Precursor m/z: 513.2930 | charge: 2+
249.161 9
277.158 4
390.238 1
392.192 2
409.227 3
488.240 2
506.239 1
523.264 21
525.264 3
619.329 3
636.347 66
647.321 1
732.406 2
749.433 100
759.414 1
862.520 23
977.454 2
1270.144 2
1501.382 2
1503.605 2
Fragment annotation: 409.227 (y_3); 523.264 (y_4); 636.347 (y_5); 749.433 (y_6); 862.520 (y_7); 277.158 (b_2); 390.238 (b_3); 392.192 (y_3-17); 506.239 (y_4-17); 619.329 (y_5-17); 732.406 (y_6-17); 249.161 (a_2)
Possible sequences:
1) YLIINFSR, probability 99%
Formula: C49H76N12O12; Calculated mass: 1024.5706 Da; Precursor error: +0.9 ppm; Matched intensity: 94%; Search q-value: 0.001; Precursor neutral mass: 1024.571 Da

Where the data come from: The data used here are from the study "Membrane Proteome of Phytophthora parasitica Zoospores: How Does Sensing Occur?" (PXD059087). Sample species: Phytophthora nicotianae. Conditions of this sample: material: zoospore flagella membrane fraction; time: zoospore stage; medium: V8 liquid medium, then 2% water agar for 7 days, zoospores released in water; extract: membrane-enriched (Mem-PER), SDS-PAGE gel band in-gel tryptic digest. Protease: trypsin. MS instrument: timsTOF Pro.